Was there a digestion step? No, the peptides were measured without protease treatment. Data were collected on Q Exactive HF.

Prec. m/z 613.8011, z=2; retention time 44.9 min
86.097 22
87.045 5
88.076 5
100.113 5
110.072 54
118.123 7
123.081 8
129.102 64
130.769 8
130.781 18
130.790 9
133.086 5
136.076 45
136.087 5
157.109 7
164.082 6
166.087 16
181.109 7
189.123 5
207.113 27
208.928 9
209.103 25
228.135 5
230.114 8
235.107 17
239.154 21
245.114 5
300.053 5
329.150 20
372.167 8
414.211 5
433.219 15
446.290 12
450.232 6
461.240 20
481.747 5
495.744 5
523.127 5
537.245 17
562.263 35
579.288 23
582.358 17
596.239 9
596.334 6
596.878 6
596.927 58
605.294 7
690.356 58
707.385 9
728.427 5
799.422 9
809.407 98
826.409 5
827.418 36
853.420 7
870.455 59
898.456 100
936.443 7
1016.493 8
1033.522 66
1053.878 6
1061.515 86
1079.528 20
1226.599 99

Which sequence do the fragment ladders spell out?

The 2+ precursor at m/z 613.8011 corresponds to a neutral mass of 1225.588 Da.

y-ion ladder, read starting at the C-terminus, from H2O plus a proton (19.018):
y1 166.087: +147.069 = F
y2 329.150: +163.063 = Y
y4 537.245: +208.095 = a mass that would fit A + H
Subtract the last y ion from the whole peptide (MH+): 689.35 = an unassigned stretch

b series, read from the N-terminus, starting from a proton (1.007):
b 433.219: +432.212 = an unassigned stretch
b 562.263: +129.044 = E
b 690.356: +128.093 = K
b 827.418: +137.062 = H
b 898.456: +71.038 = A
b 1061.515: +163.059 = Y
The gap from the last b ion to the whole peptide (MH+, less water) is 147.07, which corresponds to F

These steps get as far as (432.212 Da)EKHAYF, leaving the gaps open.

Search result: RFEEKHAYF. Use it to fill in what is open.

- RFE: calculated 432.212, observed 432.212
Whole peptide: calculated 1225.588 Da, measured 1225.588.

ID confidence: 99%
Labelled peaks:
| m/z | ion |
|---|---|
| 110.072 | immonium H |
| 136.076 | immonium Y |
| 166.087 | y1 |
| 181.109 | internal HA-CO |
| 207.113 | internal AY-CO |
| 209.103 | internal HA |
| 235.107 | internal AY |
| 329.150 | y2 |
| 372.167 | internal HAY |
| 414.211 | b6^2 |
| 433.219 | b3 |
| 537.245 | y4 |
| 562.263 | b4 |
| 605.294 | p-NH3^2 |
| 690.356 | b5 |
| 799.422 | a6 |
| 809.407 | b6-H2O |
| 827.418 | b6 |
| 870.455 | a7 |
| 898.456 | b7 |
| 1033.522 | a8 |
| 1061.515 | b8 |
| 1226.599 | p |